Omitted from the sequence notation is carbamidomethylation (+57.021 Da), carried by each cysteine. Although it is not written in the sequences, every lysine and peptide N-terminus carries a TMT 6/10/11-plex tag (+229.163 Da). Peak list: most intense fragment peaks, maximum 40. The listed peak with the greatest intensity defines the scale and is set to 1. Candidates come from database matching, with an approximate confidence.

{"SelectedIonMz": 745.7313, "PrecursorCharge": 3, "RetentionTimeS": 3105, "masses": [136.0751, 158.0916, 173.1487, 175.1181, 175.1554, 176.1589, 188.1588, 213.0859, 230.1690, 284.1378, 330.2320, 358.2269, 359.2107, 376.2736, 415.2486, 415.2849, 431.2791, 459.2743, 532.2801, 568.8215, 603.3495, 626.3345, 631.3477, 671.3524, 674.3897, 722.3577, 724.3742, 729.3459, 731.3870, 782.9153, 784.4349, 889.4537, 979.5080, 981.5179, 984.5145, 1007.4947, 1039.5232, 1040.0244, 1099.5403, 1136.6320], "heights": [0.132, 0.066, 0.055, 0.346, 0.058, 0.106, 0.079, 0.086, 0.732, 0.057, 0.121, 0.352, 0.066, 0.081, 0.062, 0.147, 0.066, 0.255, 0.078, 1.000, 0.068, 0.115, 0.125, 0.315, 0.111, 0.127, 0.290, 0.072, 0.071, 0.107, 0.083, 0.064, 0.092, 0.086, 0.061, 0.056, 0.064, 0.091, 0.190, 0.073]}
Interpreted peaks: immonium Y (136.0751), y1-NH3 (158.0916), y1 (175.1181), PD internal (213.0859), whole tag (230.1690), PW internal (284.1378), a1 (330.2320), b1 (358.2269), GK internal (415.2849), a2 (431.2791), b2 (459.2743), y7 2+ (568.8215), y8 2+ (626.3345), b4 (671.3524), y5 (722.3577), y11 2+ (782.9153), b5 (784.4349), b7 (984.5145), b8 (1099.5403), y7 (1136.6320)
Likeliest peptide: QTPDLAEN(+0.98)GKPWTYR
Estimated probability: 0.99
Matched intensity: 71% | Backbone bonds with an ion: 8 of 14 | Protein: Myb-binding protein 1A (Mybbp1a, Q7TPV4) | Protein's organism: Mus musculus | Neutral mass: 2234.172 Da | Residues the ladder does not order: P3-D4, A6-E7, G9-K10, P11-Y14

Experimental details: Biological source: Mus musculus. Experimental condition: material: CD4+ T cell blasts; extract: streptavidin affinity purification; mixed: p110δ-AviTag vs control pull-down, unstimulated vs TCR-stimulated. Peptides were generated by digestion with trypsin. Tandem mass spectra were obtained on Q Exactive Plus by means of HCD fragmentation.